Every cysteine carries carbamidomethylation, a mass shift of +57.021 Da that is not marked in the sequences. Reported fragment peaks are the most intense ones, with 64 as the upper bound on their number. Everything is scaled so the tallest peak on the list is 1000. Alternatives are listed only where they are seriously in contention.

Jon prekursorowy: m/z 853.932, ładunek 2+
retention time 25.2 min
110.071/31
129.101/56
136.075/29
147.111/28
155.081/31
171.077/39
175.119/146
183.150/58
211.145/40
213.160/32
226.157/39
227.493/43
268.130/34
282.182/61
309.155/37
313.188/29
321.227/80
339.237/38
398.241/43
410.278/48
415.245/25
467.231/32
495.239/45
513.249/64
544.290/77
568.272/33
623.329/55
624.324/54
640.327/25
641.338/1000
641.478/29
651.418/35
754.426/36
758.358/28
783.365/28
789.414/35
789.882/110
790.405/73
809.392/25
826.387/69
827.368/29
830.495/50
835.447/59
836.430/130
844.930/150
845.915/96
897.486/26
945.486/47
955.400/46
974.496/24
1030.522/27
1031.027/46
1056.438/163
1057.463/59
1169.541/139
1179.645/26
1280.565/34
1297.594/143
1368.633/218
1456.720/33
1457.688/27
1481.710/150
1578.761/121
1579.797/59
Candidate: KPLAQLTEEETYER
How sure: very high, 99%
Modifications: none
Formula: C74H119N19O27
Bonds covered: 10 of 13
From protein: Small ribosomal subunit protein uS7m (MRPS7, Q3T040)
Protein positions: 53-66
Taxon: Bos taurus
Precursor neutral mass: 1705.849 Da
Order taken from the database: Y12-E13
Annotation:
y_1	175.119
y_3	467.231
y_4	568.272
y_7	955.400
y_8	1056.438
y_9	1169.541
y_10	1297.594
y_11	1368.633
y_12	1481.710
y_13	1578.761
y_13^2	789.882
b_2	226.157
b_3	339.237
b_4	410.278
b_6	651.418
y_10-NH3	1280.565
b_3-H2O	321.227
b_13-NH3^2	758.358
precursor-H2O^2	844.930
int. PLA	282.182
int. LAQ	313.188
imm Y	136.075

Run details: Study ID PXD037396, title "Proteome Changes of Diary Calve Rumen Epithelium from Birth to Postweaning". The origin of the sample is Bos taurus. For digestion, trypsin was used. The instrument in this experiment was Q Exactive HF; ions were fragmented by HCD.